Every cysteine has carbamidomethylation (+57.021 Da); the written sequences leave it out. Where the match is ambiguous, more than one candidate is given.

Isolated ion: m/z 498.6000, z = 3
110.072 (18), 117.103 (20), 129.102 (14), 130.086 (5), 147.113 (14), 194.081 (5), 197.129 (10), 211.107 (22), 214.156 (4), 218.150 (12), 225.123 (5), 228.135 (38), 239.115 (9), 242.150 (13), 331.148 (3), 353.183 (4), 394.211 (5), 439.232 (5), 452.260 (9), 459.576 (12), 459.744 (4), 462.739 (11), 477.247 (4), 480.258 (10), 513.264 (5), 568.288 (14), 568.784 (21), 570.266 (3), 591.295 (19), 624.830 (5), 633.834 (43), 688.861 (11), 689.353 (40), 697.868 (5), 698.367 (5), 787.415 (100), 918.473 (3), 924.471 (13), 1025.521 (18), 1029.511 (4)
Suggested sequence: VQIQTHPVNQMAK
Certainty: near certain, 99%
Runners-up: none
Mods: none | Calculated monoisotopic mass: 1492.7820 Da | Matched intensity: 88% | Cleavages seen: 9 of 12 | Protein match: Dual specificity protein kinase TTK (TTK, P33981) | Precursor neutral mass: 1492.778 Da | Order not fixed by the main ion series: I3-Q4, P7-V8, Q10-M11
Marked peaks:
110.072 18 H immonium
117.103 20 ?
129.102 14 y1-H2O
130.086 5 y1-NH3
147.113 14 y1
194.081 5 ?
197.129 10 int(PV)
211.107 22 b2-NH3
214.156 4 int(QI-CO)
218.150 12 y2
225.123 5 ?
228.135 38 b2
239.115 9 int(TH)
242.150 13 int(QI)
331.148 3 ?
353.183 4 ?
394.211 5 y7(2+)
439.232 5 int(PVNQ)
452.260 9 b8(2+)
459.576 12 ?
459.744 4 ?
462.739 11 y8(2+)
477.247 4 y4
480.258 10 int(IQTH)
513.264 5 y9(2+)
568.288 14 y10-H2O(2+)
568.784 21 y10-NH3(2+)
570.266 3 ?
591.295 19 y5
624.830 5 y11-H2O(2+)
633.834 43 y11(2+)
688.861 11 y12-H2O(2+)
689.353 40 y12-NH3(2+)
697.868 5 y12(2+)
698.367 5 y12(2+) iso1
787.415 100 y7
918.473 3 ?
924.471 13 y8
1025.521 18 y9
1029.511 4 ?

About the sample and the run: organism=Homo sapiens. Fragmented by HCD.